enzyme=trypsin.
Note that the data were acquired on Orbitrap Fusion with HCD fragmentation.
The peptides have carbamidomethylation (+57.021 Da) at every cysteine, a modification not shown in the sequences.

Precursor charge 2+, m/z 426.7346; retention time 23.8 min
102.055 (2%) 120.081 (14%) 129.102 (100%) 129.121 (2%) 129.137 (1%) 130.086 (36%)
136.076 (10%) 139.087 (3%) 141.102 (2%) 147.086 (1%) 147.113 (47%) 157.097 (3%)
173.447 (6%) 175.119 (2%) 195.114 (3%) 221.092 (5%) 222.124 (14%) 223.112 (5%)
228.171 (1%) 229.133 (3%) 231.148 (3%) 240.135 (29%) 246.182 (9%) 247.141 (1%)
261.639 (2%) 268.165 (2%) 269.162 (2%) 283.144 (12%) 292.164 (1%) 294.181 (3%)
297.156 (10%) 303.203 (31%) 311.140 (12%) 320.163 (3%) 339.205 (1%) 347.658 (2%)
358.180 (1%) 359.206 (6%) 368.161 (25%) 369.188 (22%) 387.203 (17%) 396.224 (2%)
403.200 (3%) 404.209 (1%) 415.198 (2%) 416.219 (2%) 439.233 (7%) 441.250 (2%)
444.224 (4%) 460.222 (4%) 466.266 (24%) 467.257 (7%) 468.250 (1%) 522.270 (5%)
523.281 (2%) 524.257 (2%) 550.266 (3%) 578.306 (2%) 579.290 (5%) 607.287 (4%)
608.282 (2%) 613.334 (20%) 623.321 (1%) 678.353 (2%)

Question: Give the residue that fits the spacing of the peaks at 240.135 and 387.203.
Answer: A gap of 147.068 fits phenylalanine (F), residue mass 147.068.

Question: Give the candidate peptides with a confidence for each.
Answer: (pyro)-QKFYGVK (prob. 0.99)

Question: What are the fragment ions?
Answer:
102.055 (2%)[n/a] 120.081 (14%)[imm. F] 129.102 (100%)[y1-H2O] 129.121 (2%)[n/a] 129.137 (1%)[n/a] 130.086 (36%)[y1-NH3]
136.076 (10%)[imm. Y] 139.087 (3%)[n/a] 141.102 (2%)[n/a] 147.086 (1%)[n/a] 147.113 (47%)[y1] 157.097 (3%)[internal GV]
173.447 (6%)[n/a] 175.119 (2%)[n/a] 195.114 (3%)[n/a] 221.092 (5%)[internal YG] 222.124 (14%)[b2-H2O] 223.112 (5%)[n/a]
228.171 (1%)[y2-H2O] 229.133 (3%)[n/a] 231.148 (3%)[n/a] 240.135 (29%)[b2] 246.182 (9%)[y2] 247.141 (1%)[n/a]
261.639 (2%)[n/a] 268.165 (2%)[n/a] 269.162 (2%)[n/a] 283.144 (12%)[internal FY-CO] 292.164 (1%)[n/a] 294.181 (3%)[n/a]
297.156 (10%)[n/a] 303.203 (31%)[y3] 311.140 (12%)[internal FY] 320.163 (3%)[internal YGV] 339.205 (1%)[n/a] 347.658 (2%)[n/a]
358.180 (1%)[n/a] 359.206 (6%)[a3] 368.161 (25%)[internal FYG] 369.188 (22%)[b3-H2O] 387.203 (17%)[b3] 396.224 (2%)[n/a]
403.200 (3%)[n/a] 404.209 (1%)[n/a] 415.198 (2%)[n/a] 416.219 (2%)[n/a] 439.233 (7%)[internal KFY] 441.250 (2%)[n/a]
444.224 (4%)[n/a] 460.222 (4%)[n/a] 466.266 (24%)[y4] 467.257 (7%)[n/a] 468.250 (1%)[n/a] 522.270 (5%)[a4]
523.281 (2%)[n/a] 524.257 (2%)[n/a] 550.266 (3%)[b4] 578.306 (2%)[n/a] 579.290 (5%)[a5] 607.287 (4%)[b5]
608.282 (2%)[n/a] 613.334 (20%)[y5] 623.321 (1%)[n/a] 678.353 (2%)[n/a]

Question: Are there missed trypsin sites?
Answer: 1, located after K2.

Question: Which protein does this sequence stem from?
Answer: Autotransporter beta-domain protein (HMPREF0397_2106, D5RFX1), residues 330 to 336.